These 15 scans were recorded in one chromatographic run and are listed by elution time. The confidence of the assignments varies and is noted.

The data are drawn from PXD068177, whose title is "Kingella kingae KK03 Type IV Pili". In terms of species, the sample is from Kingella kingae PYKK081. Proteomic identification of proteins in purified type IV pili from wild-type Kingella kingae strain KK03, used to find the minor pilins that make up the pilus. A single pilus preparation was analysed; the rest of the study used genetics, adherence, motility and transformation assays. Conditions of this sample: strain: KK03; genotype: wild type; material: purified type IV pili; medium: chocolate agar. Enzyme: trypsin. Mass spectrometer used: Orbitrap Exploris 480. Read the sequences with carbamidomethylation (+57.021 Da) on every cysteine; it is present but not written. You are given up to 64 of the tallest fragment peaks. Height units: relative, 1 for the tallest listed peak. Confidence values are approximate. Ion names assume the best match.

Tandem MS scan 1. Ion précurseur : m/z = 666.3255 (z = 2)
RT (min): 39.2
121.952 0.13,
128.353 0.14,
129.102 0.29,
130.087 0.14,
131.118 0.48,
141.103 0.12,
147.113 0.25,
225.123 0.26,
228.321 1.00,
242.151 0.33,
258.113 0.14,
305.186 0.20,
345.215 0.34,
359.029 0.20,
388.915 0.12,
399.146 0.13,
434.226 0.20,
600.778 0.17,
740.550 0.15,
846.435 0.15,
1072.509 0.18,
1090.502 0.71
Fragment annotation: y1-H2O (129.102), y1-NH3 (130.087), y1 (147.113), b2-NH3 (225.123), b2 (242.151), y3 (305.186), y4 (434.226), y11-H2O++ (600.778), y8 (846.435), y10 (1090.502)
Best match: LQEDANNIESAK [fairly confident, 90%]

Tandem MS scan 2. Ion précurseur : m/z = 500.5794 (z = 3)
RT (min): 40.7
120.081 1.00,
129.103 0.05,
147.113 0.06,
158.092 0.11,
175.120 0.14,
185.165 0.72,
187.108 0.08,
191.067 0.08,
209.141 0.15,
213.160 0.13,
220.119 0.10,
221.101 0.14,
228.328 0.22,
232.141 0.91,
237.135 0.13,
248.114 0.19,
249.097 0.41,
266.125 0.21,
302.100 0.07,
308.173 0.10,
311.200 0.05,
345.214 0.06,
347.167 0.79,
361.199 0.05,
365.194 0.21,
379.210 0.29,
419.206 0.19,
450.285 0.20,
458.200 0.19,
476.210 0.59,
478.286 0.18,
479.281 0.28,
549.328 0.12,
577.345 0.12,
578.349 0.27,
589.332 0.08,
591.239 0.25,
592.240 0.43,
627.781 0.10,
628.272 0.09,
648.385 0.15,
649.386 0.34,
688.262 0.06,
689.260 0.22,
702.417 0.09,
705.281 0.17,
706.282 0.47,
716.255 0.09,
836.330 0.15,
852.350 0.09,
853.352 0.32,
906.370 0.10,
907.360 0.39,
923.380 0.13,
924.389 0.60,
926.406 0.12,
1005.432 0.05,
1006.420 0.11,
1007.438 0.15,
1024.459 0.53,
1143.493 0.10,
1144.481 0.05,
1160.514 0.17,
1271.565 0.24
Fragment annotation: imm(F) (120.081), y1-NH3 (158.092), y1 (175.120), a2 (185.165), int. HV-CO (209.141), b2 (213.160), y2 (232.141), int. HV (237.135), int. QH (266.125), int. EDG (302.100), int. HVA (308.173), y3 (347.167), int. QHV (365.194), int. IQH (379.210), a4 (450.285), y4-H2O (458.200), y4 (476.210), b4 (478.286), b5 (577.345), y5 (591.239), b6 (648.385), y6-NH3 (688.262), y6 (705.281), y7 (852.350), y8-NH3 (906.370), y8 (923.380), y9-NH3 (1005.432)
Best match: VIQHVAFNDEDGR [confident, 99%]

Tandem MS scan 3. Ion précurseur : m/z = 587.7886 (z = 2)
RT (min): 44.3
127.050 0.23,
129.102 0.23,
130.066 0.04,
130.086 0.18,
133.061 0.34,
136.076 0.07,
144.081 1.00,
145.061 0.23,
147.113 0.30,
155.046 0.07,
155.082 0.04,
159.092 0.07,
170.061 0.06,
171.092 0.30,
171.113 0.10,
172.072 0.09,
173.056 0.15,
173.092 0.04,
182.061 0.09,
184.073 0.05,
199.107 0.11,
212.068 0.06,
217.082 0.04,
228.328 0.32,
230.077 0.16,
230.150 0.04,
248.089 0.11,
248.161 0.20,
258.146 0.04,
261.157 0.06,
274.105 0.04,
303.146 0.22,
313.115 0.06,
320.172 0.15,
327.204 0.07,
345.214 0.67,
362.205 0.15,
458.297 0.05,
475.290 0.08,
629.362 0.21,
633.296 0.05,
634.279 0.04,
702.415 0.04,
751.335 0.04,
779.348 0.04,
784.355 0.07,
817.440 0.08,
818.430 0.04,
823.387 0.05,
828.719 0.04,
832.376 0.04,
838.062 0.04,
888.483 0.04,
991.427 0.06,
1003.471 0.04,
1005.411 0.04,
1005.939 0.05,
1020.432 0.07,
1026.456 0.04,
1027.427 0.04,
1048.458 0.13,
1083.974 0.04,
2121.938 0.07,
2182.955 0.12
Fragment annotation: y1-H2O (129.102), y1-NH3 (130.086), y1 (147.113), b2-NH3 (155.046), b2 (172.072), y3 (261.157), y4 (362.205), y5 (475.290), y7 (702.415), y8 (817.440), y9 (888.483)
Best match: GNDADNIITGGK [fairly confident, 90%]

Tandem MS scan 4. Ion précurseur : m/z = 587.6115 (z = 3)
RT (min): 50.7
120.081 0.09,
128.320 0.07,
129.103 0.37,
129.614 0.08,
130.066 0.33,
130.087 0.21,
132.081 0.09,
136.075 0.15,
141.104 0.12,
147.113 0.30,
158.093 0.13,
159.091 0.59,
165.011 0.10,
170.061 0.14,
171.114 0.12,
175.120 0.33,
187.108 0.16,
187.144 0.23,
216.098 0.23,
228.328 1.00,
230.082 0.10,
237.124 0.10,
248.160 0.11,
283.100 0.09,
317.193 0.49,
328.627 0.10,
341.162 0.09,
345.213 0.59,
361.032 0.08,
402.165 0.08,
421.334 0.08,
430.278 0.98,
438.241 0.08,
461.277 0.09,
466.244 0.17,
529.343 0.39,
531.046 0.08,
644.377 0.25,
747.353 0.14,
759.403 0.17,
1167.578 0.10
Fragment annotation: imm(Y) (136.075), y1-NH3 (158.093), y1 (175.120), b2 (216.098), y3 (317.193), y4 (430.278), b4 (466.244), y5 (529.343), y6 (644.377), y7 (759.403)
Best match: SQIHYGDSNDDVLAAR [confident, 99%]

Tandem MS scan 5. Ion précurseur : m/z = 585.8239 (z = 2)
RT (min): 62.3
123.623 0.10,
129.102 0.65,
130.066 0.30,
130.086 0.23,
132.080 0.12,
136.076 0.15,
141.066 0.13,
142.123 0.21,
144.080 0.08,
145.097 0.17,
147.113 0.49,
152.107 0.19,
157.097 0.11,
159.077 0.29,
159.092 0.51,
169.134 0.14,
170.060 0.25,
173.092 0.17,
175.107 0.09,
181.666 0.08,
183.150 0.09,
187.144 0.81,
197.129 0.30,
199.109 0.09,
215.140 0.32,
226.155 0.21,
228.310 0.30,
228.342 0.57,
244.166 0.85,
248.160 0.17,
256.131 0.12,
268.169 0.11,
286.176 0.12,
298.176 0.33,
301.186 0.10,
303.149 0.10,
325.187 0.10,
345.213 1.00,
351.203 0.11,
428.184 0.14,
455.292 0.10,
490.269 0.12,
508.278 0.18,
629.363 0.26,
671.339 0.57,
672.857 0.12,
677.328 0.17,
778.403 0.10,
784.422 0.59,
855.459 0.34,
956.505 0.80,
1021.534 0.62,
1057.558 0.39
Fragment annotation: y1-H2O (129.102), y1-NH3 (130.086), imm(Y) (136.076), int. TA-CO (145.097), y1 (147.113), int. TA (173.092), a2 (187.144), b2-H2O (197.129), int. TP (199.109), b2 (215.140), y2-H2O (226.155), y2 (244.166), int. TAL (286.176), b3-H2O (298.176), y3 (345.213), int. YYT (428.184), y4-H2O (490.269), y4 (508.278), y5 (671.339), y6 (784.422), y7 (855.459), y8 (956.505), y9 (1057.558)
Best match: LTTALYYTPK [confident, 99%]

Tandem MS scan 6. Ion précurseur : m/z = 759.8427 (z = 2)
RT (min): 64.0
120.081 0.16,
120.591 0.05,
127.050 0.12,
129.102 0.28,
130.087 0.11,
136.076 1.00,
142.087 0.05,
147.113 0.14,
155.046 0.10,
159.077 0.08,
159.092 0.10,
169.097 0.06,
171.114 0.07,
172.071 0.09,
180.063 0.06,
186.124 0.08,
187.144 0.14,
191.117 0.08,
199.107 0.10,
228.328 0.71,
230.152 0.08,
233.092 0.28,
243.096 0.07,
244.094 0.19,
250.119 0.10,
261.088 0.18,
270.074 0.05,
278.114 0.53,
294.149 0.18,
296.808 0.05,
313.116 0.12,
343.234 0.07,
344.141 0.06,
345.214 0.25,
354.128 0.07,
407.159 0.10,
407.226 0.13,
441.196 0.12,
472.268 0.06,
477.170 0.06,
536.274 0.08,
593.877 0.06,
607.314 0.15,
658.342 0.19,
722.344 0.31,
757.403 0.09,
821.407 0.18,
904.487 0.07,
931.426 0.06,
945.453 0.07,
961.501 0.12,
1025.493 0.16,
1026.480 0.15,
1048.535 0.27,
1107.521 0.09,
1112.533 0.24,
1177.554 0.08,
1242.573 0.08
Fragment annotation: imm(F) (120.081), y1-H2O (129.102), y1-NH3 (130.087), imm(Y) (136.076), y1 (147.113), y2-CH4SO (230.152), int. NE (244.094), a2 (250.119), b2-NH3 (261.088), b2 (278.114), y2 (294.149), y3-CH4SO (343.234), b3 (407.159), y3 (407.226), b4-NH3 (477.170), y4 (536.274), y5 (607.314), y6-CH4SO (658.342), y6 (722.344), y7 (821.407), y9-CH4SO (961.501), y9 (1025.493), y10-CH4SO (1048.535), y10 (1112.533)
Best match: YNESGFVDAEIM[Oxidation]K [confident, 99%]

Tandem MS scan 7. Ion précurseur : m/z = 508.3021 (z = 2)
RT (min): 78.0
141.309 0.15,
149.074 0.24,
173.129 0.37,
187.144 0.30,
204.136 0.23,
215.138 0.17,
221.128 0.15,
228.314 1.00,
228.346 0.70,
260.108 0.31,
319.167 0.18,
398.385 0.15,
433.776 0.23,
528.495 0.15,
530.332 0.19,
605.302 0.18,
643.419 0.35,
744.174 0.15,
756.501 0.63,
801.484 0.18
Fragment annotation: b2 (260.108), y7-H2O++ (433.776), y4 (530.332), y5 (643.419), y6 (756.501)
Best match: MQIILLER [fairly confident, 90%]

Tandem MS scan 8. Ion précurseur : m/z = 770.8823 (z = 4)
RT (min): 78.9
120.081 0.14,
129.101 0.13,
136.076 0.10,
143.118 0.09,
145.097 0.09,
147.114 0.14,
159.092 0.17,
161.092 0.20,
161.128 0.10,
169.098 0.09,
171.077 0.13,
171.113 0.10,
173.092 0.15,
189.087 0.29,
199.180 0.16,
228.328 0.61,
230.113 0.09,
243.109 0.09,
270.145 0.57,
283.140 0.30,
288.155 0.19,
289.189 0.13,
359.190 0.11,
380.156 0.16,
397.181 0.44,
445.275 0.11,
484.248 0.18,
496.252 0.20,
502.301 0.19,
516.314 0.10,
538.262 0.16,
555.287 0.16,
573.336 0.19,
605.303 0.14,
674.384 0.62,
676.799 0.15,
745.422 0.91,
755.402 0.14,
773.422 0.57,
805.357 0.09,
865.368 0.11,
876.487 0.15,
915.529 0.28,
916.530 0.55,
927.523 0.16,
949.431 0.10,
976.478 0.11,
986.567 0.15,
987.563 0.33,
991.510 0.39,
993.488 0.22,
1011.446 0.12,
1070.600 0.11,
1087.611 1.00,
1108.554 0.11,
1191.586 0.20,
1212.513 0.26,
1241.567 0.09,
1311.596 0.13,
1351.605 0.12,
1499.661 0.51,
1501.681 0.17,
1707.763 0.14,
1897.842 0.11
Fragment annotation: imm(F) (120.081), y1-H2O (129.101), imm(Y) (136.076), y1 (147.114), a2 (161.092), b2-H2O (171.077), b2 (189.087), int. TAG (230.113), b3-H2O (270.145), int. PAN (283.140), b3 (288.155), b4 (359.190), int. PANN (397.181), int. PANNV (496.252), y4 (502.301), y5 (573.336), y6 (674.384), y7 (745.422), y9 (915.529), y10 (986.567), y11 (1087.611), b12 (1351.605)
Best match: TSVAEYYASHNQFPANNVTAGLATANQIK [fairly confident, 90%]

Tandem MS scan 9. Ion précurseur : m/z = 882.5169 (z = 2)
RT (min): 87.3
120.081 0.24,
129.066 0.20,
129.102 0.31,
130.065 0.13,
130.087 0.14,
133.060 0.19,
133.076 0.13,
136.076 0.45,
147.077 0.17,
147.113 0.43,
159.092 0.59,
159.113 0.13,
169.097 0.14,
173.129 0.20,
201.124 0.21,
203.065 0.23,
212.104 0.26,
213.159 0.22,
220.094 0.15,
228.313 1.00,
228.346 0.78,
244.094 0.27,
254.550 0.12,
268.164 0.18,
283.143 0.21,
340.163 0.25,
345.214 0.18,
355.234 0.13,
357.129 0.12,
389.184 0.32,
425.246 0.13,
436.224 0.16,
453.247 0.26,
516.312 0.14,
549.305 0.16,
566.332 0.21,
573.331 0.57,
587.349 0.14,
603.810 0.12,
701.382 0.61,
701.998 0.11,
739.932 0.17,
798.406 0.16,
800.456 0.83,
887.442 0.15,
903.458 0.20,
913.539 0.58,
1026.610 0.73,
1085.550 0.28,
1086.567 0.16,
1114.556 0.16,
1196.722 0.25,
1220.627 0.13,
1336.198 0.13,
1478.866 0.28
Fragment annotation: y1-H2O (129.102), y1-NH3 (130.087), y1 (147.113), b3-H2O (268.164), int. PNA (283.143), int. PNAG (340.163), int. AGIL (355.234), int. PNAGI (453.247), int. PNAGIL (566.332), y5 (573.331), y7 (701.382), y15++ (739.932), y8 (800.456), y9 (913.539), y10 (1026.610), y12 (1196.722), y15 (1478.866)
Best match: ATLPNAGILIVGAPESLK [fairly confident, 90%]

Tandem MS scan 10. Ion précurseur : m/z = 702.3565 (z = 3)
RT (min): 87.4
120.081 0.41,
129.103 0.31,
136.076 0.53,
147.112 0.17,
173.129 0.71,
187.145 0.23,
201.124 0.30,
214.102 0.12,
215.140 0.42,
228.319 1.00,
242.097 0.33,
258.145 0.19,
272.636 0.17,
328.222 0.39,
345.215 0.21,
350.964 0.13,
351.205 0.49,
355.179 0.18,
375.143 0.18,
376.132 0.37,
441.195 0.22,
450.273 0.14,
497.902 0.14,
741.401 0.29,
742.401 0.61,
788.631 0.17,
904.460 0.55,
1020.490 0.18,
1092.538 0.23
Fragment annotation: imm(F) (120.081), y1-H2O (129.103), imm(Y) (136.076), y1 (147.112), a2 (173.129), b2 (201.124), b3 (258.145), y3 (351.205), y4 (450.273), y7 (741.401), y8 (904.460)
Best match: TVGVNGTTTAIADYGSFVGFK [fairly confident, 90%]

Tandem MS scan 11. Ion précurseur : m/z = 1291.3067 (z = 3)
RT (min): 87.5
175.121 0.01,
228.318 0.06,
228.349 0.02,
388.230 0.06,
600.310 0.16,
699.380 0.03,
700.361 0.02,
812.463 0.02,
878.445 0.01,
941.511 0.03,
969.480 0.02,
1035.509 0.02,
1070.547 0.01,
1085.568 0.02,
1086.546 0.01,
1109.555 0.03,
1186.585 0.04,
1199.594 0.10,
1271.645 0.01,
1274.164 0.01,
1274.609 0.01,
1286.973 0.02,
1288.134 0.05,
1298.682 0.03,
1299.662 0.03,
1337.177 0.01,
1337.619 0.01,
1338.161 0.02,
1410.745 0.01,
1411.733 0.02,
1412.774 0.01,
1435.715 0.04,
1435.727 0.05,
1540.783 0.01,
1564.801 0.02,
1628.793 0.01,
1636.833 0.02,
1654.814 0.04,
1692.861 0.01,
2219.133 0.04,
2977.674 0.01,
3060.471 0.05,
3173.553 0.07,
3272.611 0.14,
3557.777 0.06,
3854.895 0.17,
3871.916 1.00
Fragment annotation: y1 (175.121), y3 (388.230), y5 (600.310), y6 (699.380), y7 (812.463), y8 (941.511), b9 (969.480), y9 (1070.547), y19++ (1109.555), y10 (1199.594), y22++ (1288.134), y11 (1298.682), b25++ (1337.177), b14 (1410.745), y12 (1435.715), b30++ (1636.833), b16 (1654.814), b28 (3060.471), b29 (3173.553), b30 (3272.611), precursor (3871.916)
Best match: ISDNRNPTASGALIEDGENLLQQHVEEEIVPDNVR [fairly confident, 90%]

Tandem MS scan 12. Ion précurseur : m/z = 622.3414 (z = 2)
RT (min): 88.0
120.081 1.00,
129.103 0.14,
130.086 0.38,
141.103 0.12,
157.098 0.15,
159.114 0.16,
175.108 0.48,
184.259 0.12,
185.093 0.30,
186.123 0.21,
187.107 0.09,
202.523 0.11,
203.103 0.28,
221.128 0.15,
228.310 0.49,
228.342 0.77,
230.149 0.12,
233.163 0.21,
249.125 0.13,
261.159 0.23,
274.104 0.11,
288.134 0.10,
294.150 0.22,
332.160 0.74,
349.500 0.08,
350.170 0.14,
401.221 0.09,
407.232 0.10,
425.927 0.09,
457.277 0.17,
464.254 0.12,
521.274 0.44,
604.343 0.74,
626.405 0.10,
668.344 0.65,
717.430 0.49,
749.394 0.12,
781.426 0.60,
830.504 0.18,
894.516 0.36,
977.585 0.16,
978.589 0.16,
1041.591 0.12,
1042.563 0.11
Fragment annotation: imm(F) (120.081), y1-H2O (129.103), y1-NH3 (130.086), a2 (175.108), b2-H2O (185.093), b2 (203.103), int. TF-CO (221.128), y2-CH4SO (230.149), int. FL-CO (233.163), int. TF (249.125), int. FL (261.159), y2 (294.150), b3-H2O (332.160), b3 (350.170), y3 (407.232), y5-CH4SO (457.277), y4 (464.254), y5 (521.274), y6-CH4SO (604.343), y6 (668.344), y7-CH4SO (717.430), y7 (781.426), y8 (894.516), y9-CH4SO (977.585), y9-CH4SO isotope (978.589), y9 (1041.591)
Best match: TTFLLFGGLM[Oxidation]K [confident, 99%]

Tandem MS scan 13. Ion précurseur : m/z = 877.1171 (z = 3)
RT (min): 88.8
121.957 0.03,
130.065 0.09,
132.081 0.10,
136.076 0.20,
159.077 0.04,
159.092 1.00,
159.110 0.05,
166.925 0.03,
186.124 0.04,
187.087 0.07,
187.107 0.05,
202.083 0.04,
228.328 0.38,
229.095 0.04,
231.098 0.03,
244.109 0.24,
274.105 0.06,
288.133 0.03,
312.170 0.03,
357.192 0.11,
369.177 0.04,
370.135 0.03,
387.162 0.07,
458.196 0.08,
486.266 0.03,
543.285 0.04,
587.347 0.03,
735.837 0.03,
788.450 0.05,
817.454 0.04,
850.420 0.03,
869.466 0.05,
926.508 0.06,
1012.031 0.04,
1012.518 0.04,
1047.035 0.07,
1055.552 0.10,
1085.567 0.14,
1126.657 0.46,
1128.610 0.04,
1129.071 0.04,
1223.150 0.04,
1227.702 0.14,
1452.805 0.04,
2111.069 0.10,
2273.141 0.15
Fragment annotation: imm(Y) (136.076), int. SA (159.077), imm(W) (159.092), int. VS (187.107), b2 (244.109), b3 (357.192), y19++ (926.508), y21++ (1012.031), y22-NH3++ (1047.035), y22++ (1055.552), y14 (1452.805), y23 (2273.141)
Best match: WGLYSGNLSAGASHTPAGISDILVSR [tentative, 60%] / another sequence or form [tentative, 40%]

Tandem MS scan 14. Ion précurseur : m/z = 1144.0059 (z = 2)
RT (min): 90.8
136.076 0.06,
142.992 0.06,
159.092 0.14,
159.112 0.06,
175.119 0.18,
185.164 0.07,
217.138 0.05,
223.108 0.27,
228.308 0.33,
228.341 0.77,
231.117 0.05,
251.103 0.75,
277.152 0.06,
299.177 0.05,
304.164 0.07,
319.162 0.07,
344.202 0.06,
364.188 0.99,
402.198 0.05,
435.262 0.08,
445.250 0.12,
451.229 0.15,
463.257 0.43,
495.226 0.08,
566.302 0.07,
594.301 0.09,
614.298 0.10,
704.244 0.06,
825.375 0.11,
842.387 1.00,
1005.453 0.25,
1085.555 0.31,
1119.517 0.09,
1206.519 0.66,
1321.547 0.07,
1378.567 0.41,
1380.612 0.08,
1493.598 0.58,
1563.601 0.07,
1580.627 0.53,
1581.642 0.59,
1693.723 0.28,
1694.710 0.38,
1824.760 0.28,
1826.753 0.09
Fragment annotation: imm(Y) (136.076), y1 (175.119), a2 (223.108), int. VM (231.117), b2 (251.103), y2 (304.164), int. LVM (344.202), b3 (364.188), a4 (435.262), b4-H2O (445.250), y3 (451.229), b4 (463.257), a5 (566.302), b5 (594.301), y4 (614.298), y6-NH3 (825.375), y6 (842.387), y7 (1005.453), y9 (1206.519), y10 (1321.547), y11 (1378.567), y12 (1493.598), y13-NH3 (1563.601), y13 (1580.627), y13 isotope (1581.642), y14 (1693.723), y15 (1824.760)
Best match: SYLVMLSDGDSNYPMYFER [confident, 99%]

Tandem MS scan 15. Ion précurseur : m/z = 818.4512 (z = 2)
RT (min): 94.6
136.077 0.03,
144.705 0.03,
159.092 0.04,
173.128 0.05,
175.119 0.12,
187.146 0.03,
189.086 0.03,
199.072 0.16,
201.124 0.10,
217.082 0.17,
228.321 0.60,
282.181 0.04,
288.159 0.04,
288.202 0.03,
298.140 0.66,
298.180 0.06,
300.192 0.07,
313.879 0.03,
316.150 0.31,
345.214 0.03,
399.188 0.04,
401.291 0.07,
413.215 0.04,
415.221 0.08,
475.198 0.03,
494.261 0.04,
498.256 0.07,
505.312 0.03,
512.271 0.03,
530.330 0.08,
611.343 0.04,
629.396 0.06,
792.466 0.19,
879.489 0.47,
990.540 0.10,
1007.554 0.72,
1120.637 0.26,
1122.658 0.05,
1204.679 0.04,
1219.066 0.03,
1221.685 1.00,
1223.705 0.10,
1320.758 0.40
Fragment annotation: imm(Y) (136.077), int. TV-CO (173.128), y1 (175.119), a2 (189.086), b2-H2O (199.072), int. TV (201.124), b2 (217.082), int. TVV-H2O (282.181), a3 (288.159), y2 (288.202), b3-H2O (298.140), int. TVV (300.192), b3 (316.150), y3 (401.291), b4 (415.221), b5-H2O (498.256), y4 (530.330), y10++ (611.343), y5 (629.396), y6 (792.466), y7 (879.489), y8-NH3 (990.540), y8 (1007.554), y9 (1120.637), y10-NH3 (1204.679), y10 (1221.685), y11 (1320.758)
Best match: DTVVTLQSYVELLR [confident, 99%]